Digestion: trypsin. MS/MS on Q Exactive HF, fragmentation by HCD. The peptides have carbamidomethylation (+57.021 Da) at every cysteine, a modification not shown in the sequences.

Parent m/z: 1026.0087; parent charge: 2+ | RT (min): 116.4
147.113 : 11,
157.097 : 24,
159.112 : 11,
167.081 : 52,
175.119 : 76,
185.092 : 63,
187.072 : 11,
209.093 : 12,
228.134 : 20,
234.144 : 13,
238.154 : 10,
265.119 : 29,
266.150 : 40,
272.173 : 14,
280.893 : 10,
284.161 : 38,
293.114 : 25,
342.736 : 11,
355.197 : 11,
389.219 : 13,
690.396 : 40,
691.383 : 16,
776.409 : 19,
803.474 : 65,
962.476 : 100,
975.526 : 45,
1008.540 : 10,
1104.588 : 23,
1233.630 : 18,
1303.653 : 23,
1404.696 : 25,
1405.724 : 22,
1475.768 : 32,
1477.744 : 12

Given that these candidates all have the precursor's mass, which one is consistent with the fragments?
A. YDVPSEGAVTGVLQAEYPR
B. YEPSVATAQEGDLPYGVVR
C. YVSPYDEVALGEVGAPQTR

B, sequence YEPSVATAQEGDLPYGVVR. Count the b and y ions that match: 3 for A, 9 for B and 1 for C.

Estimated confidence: firm
Peak labels: 157.10 -> internal GV | 167.08 -> internal PS-18 | 175.12 -> y1 | 185.09 -> internal PS | 187.07 -> internal EG | 265.12 -> a2 | 266.15 -> internal PSV-18 | 284.16 -> internal PSV | 293.11 -> b2 | 355.20 -> internal PSVA | 690.40 -> y6 | 803.47 -> y7 | 975.53 -> y9 | 1104.59 -> y10 | 1303.65 -> y12 | 1404.70 -> y13 | 1475.77 -> y14